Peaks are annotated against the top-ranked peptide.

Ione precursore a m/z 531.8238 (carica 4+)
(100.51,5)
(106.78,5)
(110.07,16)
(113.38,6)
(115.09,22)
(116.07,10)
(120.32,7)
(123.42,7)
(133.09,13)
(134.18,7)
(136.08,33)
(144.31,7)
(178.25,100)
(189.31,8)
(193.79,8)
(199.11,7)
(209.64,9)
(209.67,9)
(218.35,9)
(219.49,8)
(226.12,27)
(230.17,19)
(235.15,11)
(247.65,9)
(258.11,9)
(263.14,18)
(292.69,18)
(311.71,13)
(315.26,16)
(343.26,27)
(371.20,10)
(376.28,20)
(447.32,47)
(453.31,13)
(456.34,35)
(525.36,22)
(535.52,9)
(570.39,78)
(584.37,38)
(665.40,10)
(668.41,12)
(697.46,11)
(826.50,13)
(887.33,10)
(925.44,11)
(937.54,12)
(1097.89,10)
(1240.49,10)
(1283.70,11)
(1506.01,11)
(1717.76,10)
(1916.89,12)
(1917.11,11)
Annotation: 376.28 -> y1, 447.32 -> y2, 584.37 -> y3, 292.69 -> y3(2+), 697.46 -> y4, 826.50 -> y5, 665.40 -> y9(2+), 343.26 -> b1, 456.34 -> b2, 570.39 -> b3, 937.54 -> y6-NH3, 315.26 -> a1, 226.12 -> PQ internal, 235.15 -> YV-CO internal, 258.11 -> QE internal, 263.14 -> YV internal, 371.20 -> IQE internal, 110.07 -> imm(H), 136.08 -> imm(Y), 230.17 -> whole tag
Peptide: (+229.16)-LLNPQYVIQELHAK(+229.16) [very strong]
Modified residues: a TMT 6/10/11-plex tag on the N-terminus and a TMT 6/10/11-plex tag on K14
Elemental formula: C93[13C]8H164N22[15N]2O25
Calculated monoisotopic mass: 2123.2509 Da
Observed mass: 2123.266 Da
Specificity: one end was not made by the enzyme

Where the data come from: The biological source of the sample is Desulfitobacterium hafniense DCB-2. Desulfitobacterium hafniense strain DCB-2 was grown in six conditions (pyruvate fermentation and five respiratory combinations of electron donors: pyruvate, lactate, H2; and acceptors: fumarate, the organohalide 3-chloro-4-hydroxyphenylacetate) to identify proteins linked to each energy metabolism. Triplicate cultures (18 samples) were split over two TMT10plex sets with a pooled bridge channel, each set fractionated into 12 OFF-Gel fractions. The peptides result from digestion with trypsin. The measurements used Orbitrap Fusion Lumos as the mass spectrometer and HCD for fragmentation.